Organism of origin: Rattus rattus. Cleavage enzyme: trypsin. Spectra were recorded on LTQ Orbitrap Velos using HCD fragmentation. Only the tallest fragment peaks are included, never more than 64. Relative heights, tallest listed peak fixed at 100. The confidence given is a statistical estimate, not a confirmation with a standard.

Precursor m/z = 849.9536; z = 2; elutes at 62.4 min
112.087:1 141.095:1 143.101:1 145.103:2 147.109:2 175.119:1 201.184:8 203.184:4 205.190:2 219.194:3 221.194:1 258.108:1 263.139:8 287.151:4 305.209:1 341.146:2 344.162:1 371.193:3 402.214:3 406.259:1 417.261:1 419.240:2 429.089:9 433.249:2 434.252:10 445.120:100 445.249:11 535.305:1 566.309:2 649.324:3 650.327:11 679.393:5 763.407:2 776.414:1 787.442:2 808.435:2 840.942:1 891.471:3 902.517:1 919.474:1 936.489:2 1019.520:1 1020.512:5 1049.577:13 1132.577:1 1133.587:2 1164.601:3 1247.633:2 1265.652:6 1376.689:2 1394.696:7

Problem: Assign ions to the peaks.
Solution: 1049.577 y8, 650.327 b3, 434.252 b1, 263.139 y2, 1265.652 y10, 679.393 y5, 1020.512 b6, 1164.601 y9, 891.471 b5, 371.193 LQE internal, 402.214 y3-NH3, 936.489 y7, 763.407 b4, 808.435 y6, 1133.587 b7, 419.240 y3, 566.309 y4, 1247.633 y10-H2O, 112.087 imm(R-NH3), 417.261 LFR internal, 406.259 a1, 535.305 b2, 919.474 y7-NH3, 305.209 cleaved tag, 840.942 p-H2O^2

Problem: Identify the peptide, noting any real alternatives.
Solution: [+304.2054]-ETDLQELFRPF (confidence 0.99)

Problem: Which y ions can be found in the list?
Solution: y2, y3, y4, y5, y6, y7, y8, y9 and y10.